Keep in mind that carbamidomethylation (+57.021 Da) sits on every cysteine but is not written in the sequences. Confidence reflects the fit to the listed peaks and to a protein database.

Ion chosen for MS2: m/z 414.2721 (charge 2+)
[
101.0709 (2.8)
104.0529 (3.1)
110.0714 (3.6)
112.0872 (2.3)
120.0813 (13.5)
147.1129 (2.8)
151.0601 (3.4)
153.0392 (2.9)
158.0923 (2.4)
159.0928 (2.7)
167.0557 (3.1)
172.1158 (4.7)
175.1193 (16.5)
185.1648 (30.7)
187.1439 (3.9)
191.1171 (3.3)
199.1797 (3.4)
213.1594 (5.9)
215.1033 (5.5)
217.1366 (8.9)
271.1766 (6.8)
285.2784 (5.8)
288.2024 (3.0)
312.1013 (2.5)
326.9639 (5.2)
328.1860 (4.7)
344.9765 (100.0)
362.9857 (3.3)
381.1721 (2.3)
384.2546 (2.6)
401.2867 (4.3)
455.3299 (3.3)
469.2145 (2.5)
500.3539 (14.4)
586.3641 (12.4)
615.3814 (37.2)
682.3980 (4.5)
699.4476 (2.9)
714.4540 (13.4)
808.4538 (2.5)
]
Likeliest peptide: IVDVILR
Assignment confidence: 0.99
PTMs: none | Formula: C38H70N10O10 | Error: +2.4 ppm | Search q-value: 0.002 | Observed mass: 826.530 Da | Order not fixed by the main ion series: none
Peak identities: y1 = 175.1193 | y2 = 288.2024 | y3 = 401.2867 | y4 = 500.3539 | y5 = 615.3814 | y6 = 714.4540 | b2 = 213.1594 | b3 = 328.1860 | y1-NH3 = 158.0923 | y2-NH3 = 271.1766 | a2 = 185.1648 | imm R-NH3 = 112.0872

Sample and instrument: Species: Chlamydomonas reinhardtii. The sample: strain: 21gr (CC-1690, mt+); genotype: wild type; material: cilia. Proteolysis: trypsin. Instrument and fragmentation method: Q Exactive HF, HCD.